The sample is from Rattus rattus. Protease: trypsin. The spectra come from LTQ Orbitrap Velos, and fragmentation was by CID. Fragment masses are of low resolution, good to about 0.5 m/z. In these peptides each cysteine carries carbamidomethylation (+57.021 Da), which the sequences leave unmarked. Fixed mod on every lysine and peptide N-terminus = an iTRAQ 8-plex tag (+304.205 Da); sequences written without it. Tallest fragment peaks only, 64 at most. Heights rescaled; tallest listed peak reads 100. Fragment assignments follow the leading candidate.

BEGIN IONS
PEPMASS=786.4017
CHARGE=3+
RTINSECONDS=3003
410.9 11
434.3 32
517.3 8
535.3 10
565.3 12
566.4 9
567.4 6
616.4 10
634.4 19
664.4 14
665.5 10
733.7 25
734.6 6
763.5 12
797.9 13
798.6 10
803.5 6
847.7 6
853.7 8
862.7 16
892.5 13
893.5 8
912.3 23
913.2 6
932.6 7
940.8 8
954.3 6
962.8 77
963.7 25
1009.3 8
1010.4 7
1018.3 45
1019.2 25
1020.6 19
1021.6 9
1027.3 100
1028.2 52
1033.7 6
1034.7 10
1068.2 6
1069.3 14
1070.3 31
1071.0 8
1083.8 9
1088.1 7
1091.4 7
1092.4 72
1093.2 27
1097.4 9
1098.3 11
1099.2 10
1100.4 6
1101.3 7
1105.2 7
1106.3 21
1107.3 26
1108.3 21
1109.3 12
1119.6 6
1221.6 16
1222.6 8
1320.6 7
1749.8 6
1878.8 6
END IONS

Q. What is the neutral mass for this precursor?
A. In daltons, 2356.183, from (m/z − 1.00728) × 3.

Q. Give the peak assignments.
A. y6(2+) (410.9) | b1 (434.3) | b2 (535.3) | y4 (565.3) | b3-H2O (616.4) | b3 (634.4) | y5 (664.4) | y12(2+) (733.7) | b4 (763.5) | y13(2+) (797.9) | y6-NH3 (803.5) | b12(2+) (847.7) | y14(2+) (862.7) | b5 (892.5) | b5 iso1 (893.5) | y15(2+) (912.3) | y7-NH3 (932.6) | y16(2+) (962.8) | b6 (1020.6) | b6 iso1 (1021.6) | y8-NH3 (1033.7) | b15(2+) (1034.7) | b16(2+) (1092.4) | b7 (1119.6)

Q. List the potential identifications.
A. ETVEEQVSTTERVFQDR - almost certain

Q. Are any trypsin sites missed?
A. 1 in total, after R12.

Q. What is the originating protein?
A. Cullin-4A (Cul4a, B2RYJ3, Rattus norvegicus), residues 676 to 692.